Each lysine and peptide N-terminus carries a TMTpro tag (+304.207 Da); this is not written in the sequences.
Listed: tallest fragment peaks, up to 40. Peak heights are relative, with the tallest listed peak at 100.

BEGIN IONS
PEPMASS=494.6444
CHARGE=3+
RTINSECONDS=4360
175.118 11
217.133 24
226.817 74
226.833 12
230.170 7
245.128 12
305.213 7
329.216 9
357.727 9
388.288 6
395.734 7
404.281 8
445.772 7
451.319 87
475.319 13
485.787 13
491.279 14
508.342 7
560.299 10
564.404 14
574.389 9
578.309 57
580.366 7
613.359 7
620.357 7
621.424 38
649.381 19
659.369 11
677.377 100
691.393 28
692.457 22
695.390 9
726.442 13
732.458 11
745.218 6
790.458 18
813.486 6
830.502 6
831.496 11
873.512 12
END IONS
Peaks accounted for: 451.319 y_1, 564.404 y_2, 621.424 y_3, 692.457 y_4, 491.279 b_2, 578.309 b_3, 677.377 b_4, 790.458 b_5, 560.299 b_3-H2O, 659.369 b_4-H2O, 649.381 a_4, 305.213 intact tag
What it could be:
* ADSVLAGLK (confident)
Modifications: only the fixed ones
Chemical formula: C54[13C]14H118N12[15N]4O19
Explained intensity: 53%
Bond coverage: 7 of 8
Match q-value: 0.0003
Measured neutral mass: 1480.911 Da

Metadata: The protease here was trypsin. Spectrometer: Orbitrap Fusion Lumos.